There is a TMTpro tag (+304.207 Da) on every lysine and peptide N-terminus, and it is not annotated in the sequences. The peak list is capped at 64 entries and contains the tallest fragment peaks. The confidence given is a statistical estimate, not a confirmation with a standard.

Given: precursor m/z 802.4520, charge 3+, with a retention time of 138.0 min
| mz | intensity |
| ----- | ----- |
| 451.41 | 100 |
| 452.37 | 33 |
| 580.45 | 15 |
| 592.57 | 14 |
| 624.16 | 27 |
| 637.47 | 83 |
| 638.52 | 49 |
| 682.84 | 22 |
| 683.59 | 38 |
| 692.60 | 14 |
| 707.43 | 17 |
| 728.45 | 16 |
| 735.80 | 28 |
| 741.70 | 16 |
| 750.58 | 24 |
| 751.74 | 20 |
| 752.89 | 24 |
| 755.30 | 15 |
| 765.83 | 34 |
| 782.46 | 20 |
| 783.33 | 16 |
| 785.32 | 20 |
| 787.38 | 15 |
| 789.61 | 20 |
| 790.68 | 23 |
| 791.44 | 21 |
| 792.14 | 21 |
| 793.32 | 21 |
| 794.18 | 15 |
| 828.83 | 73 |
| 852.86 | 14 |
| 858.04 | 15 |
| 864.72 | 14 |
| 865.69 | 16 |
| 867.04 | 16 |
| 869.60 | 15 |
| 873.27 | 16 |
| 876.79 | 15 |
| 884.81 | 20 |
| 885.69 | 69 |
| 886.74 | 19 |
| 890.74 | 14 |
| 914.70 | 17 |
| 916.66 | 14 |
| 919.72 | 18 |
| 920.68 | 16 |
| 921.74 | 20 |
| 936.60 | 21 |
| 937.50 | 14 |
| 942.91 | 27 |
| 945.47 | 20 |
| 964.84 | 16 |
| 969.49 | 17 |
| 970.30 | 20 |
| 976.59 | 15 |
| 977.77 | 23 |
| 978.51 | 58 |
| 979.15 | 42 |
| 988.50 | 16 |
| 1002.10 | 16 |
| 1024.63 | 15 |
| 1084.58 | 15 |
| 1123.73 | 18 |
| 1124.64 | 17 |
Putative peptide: FPSNLLFTSASGELWK
How sure: good, 95%
Alternatives: n/a
Modifications: only the fixed ones
Explained intensity: 32%
Bonds covered: 8 of 15
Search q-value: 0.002
Organism: Homo sapiens
Stretches of unproven order: P2-S3, N4-L6, T8-S11, G12-E13
Fragment ions:
* 451.41 = y(1)
* 637.47 = y(2)
* 750.58 = y(3)
* 828.83 = y(12)++ or b(13)++
* 885.69 = y(13)++
* 936.60 = y(5)
* 937.50 = y(5) isotope
* 976.59 = b(6)
* 977.77 = y(15)++
* 978.51 = b(15)++
* 1123.73 = b(7)

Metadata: Material from Homo sapiens was analysed. Recorded for this sample: strain: HEK293T; material: cultured cells; extract: AHA-labelled newly synthesized proteins, streptavidin enrichment. The sample was digested using trypsin. Spectra were recorded on Orbitrap Fusion Lumos using CID fragmentation. Fragment tolerance: 0.5 m/z.